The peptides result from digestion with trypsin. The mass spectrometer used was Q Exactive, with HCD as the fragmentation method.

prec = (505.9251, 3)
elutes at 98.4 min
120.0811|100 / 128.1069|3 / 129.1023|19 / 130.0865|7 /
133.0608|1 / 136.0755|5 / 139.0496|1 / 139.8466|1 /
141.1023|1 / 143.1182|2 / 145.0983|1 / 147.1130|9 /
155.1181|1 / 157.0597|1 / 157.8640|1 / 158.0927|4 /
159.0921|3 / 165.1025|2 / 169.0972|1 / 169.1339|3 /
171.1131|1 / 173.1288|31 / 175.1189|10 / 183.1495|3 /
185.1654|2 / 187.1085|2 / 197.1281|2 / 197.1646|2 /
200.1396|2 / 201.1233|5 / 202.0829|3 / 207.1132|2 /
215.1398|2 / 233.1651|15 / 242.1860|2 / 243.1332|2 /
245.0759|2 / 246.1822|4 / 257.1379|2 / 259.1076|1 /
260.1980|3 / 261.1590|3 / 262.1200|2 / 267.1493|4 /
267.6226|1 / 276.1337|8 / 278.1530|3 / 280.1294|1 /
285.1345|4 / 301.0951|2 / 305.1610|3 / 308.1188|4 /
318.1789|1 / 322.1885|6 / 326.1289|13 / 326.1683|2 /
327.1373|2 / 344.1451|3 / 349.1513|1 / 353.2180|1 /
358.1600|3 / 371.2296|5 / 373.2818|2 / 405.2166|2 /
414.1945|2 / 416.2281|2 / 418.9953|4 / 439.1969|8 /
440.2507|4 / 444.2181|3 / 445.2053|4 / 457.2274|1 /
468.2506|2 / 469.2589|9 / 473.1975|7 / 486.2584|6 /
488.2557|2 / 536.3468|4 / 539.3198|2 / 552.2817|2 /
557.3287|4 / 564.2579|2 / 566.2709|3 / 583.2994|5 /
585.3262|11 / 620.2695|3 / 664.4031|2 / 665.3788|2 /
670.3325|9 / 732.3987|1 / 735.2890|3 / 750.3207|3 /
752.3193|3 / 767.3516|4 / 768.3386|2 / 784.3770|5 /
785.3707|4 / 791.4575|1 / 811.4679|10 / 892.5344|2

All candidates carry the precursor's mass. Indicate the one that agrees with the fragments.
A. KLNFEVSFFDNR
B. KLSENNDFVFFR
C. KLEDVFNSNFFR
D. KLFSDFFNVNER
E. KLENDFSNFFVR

KLEDVFNSNFFR, option C. Matching the b and y ions to the spectrum gives 4 for A, 4 for B, 11 for C, 3 for D and 3 for E.

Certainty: 99%
Fragment annotation: {"175.12": "y1 +R", "322.19": "y2 +F", "469.26": "y3 +F", "583.30": "y4 +N", "670.33": "y5 +S", "784.38": "y6 +N", "242.19": "b2 +KL", "371.23": "b3 +E", "486.26": "b4 +D", "585.33": "b5 +V", "732.40": "b6 +F", "158.09": "y1-NH3", "305.16": "y2-NH3", "566.27": "y4-NH3", "767.35": "y6-NH3", "457.23": "y7-H2O^2+", "353.22": "b3-H2O", "468.25": "b4-H2O", "557.33": "a5", "344.15": "int EDV", "349.15": "int FNS", "358.16": "int LED", "120.08": "immonium F"}